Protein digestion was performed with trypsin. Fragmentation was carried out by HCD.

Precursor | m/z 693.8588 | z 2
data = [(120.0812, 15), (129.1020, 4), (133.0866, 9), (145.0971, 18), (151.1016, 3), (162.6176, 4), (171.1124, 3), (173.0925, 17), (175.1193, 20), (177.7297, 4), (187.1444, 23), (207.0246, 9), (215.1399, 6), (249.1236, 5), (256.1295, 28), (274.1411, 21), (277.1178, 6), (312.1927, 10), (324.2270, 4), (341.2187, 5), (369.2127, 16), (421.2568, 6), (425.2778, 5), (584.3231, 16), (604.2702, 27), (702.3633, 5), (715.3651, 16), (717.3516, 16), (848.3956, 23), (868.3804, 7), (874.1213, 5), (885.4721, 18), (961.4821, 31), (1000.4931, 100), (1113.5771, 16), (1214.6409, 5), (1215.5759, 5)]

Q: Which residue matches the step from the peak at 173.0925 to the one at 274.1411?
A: Gap 101.0486: threonine (T), residue mass 101.0477.

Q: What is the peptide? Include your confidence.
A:
- TATLN[Deamidated]GLMYFVR	99%

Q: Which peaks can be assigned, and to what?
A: 120.0812 -> imm F; 145.0971 -> a2; 171.1124 -> int. GL; 173.0925 -> b2; 175.1193 -> y1; 187.1444 -> int. TL-CO; 215.1399 -> int. TL; 256.1295 -> b3-H2O; 274.1411 -> b3; 369.2127 -> b4-H2O; 421.2568 -> y3; 584.3231 -> y4; 715.3651 -> y5; 885.4721 -> y7; 1000.4931 -> y8; 1113.5771 -> y9; 1214.6409 -> y10

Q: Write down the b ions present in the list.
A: b2 and b3.

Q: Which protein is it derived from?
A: Kelch-like protein 21 (KLHL21, Q9UJP4), residues 465 to 476.

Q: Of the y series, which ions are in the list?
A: y1, y3, y4, y5, y7, y8, y9 and y10.

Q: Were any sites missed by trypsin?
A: No.